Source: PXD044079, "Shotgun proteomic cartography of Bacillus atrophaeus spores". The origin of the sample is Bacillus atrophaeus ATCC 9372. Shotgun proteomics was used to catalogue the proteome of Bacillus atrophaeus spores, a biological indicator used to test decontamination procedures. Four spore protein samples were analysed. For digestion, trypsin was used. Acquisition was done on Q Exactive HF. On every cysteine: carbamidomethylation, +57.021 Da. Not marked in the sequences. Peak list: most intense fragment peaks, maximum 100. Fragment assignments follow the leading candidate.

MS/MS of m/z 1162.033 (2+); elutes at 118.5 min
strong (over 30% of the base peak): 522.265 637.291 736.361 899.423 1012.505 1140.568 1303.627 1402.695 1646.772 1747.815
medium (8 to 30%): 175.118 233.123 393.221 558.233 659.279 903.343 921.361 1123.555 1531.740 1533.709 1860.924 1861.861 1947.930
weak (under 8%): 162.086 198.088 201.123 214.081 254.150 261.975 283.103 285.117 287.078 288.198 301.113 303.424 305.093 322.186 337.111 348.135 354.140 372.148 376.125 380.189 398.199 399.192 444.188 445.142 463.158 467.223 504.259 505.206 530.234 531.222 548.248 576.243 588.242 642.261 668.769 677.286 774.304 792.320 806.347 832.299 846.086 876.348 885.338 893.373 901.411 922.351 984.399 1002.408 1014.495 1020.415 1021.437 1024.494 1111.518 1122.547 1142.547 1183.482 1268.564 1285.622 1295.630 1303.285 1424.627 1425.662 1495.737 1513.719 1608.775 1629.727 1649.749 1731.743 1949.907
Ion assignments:
y10 1303.627
y7 899.423
y14 1747.815
y8 1012.505
y13 1646.772
y5 637.291
y9 1140.568
y11 1402.695
y4 522.265
y6 736.361
y12 1531.740
y16 1947.930
y3 393.221
y1 175.118
b9 921.361
b9-H2O 903.343
b7-H2O 659.279
b6-H2O 558.233
b10-H2O 1002.408
b10 1020.415
y2 322.186
y9-H2O 1122.547
a6 548.248
b6 576.243
b4 376.125
y12-H2O 1513.719
b8 792.320
int SGC 305.093
b13 1424.627
b11 1183.482
b8-H2O 774.304
int SGC-H2O 287.078
y10-H2O 1285.622
y13-NH3 1629.727
b3-H2O 198.088
y4-H2O 504.259
b7 677.286
b5-H2O 445.142
b5 463.158
int SL 201.123
a4 348.135
Candidates, best first: {"ASGCSLTDEVYQLYVDEAFR": 0.99}
Elemental formula: C101H151N25O36S | Backbone bonds with an ion: 16 of 19 | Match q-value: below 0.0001 | Protein match: Ribonuclease (BATR1942_07150, A0ABM5LWV3) | Taxon: Bacillus atrophaeus | Residues whose order the peaks leave open: A1-C4